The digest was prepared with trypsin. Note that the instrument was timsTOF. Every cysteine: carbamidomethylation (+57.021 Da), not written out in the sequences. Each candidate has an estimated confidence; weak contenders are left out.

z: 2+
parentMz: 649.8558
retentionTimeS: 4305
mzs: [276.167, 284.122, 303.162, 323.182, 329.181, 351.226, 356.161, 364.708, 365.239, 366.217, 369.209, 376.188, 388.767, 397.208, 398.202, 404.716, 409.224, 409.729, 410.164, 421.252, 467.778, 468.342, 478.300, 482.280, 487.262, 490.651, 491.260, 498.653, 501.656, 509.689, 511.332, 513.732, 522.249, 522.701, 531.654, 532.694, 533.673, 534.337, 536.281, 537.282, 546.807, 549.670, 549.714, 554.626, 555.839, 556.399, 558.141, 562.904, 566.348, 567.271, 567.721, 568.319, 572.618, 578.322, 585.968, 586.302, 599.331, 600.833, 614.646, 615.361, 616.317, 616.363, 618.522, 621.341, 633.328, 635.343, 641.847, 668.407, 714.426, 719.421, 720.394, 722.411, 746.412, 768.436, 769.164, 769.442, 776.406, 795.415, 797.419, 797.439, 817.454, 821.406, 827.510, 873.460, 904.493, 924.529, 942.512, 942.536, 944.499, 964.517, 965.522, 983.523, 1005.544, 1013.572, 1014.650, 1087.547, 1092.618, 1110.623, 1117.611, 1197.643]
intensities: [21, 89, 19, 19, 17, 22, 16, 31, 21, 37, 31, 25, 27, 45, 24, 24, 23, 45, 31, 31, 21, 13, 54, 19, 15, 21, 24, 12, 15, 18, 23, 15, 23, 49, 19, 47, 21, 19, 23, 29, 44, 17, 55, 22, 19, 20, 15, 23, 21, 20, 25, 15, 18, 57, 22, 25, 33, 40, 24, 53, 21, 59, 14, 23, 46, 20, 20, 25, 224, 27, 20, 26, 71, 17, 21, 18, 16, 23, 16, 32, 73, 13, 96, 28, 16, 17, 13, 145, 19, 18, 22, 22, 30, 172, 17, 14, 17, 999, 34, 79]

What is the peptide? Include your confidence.
TSPADLVHLAFK
Confidence: very strong, 99%

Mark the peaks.
478.300 -> y4 | 615.361 -> y5 | 714.426 -> y6 | 827.510 -> y7 | 942.536 -> y8 | 1013.572 -> y9 | 1110.623 -> y10 | 599.331 -> y11 2+ | 821.406 -> b8 | 276.167 -> y2-H2O | 924.529 -> y8-H2O | 1092.618 -> y10-H2O | 546.807 -> y10-H2O 2+ | 567.271 -> b6-H2O | 284.122 -> int PAD | 397.208 -> int PADL | 421.252 -> int VHLA | 633.328 -> int PADLVH

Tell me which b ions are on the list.
b8.

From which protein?
Tubulin-specific chaperone D (TBCD, Q28205), residues 101 to 112.